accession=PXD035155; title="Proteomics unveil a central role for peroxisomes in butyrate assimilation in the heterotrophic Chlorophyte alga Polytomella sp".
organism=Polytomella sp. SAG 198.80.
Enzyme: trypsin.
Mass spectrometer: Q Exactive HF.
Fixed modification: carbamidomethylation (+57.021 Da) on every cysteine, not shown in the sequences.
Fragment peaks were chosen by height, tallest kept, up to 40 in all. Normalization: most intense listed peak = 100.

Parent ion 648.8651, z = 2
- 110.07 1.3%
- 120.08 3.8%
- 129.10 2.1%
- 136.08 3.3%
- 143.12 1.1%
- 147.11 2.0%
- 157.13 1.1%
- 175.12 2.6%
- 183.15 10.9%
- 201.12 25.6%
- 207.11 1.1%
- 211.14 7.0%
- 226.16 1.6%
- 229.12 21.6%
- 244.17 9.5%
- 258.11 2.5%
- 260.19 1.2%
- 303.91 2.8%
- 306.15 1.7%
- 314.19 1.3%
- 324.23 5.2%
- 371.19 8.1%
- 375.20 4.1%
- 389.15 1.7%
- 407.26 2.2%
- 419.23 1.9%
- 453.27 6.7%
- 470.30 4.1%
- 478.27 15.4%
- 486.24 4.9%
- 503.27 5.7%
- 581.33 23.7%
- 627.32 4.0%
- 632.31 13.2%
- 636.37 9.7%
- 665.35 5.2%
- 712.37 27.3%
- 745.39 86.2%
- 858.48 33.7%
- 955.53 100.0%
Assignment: DLLPILEQMPK 99%
Formula: C59H101N13O17S; Bonds covered: 9 of 10; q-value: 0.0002; From protein: Uncharacterized protein (PPAR00522_LOCUS17407, A0A7S0VAL2); Position in protein: 256-266; Observed mass: 1295.716 Da
Assignments: 129.10 [y1-18]; 147.11 [y1]; 183.15 [LP-28 internal]; 201.12 [a2]; 211.14 [LP internal]; 226.16 [y2-18]; 229.12 [b2]; 244.17 [y2]; 258.11 [EQ internal]; 324.23 [LLP internal]; 371.19 [LEQ internal]; 375.20 [y3]; 389.15 [EQM internal]; 453.27 [PILE internal]; 478.27 [y8^2+]; 486.24 [y4-17]; 503.27 [y4]; 581.33 [PILEQ internal]; 632.31 [y5]; 712.37 [PILEQM internal]; 745.39 [y6]; 858.48 [y7]; 955.53 [y8]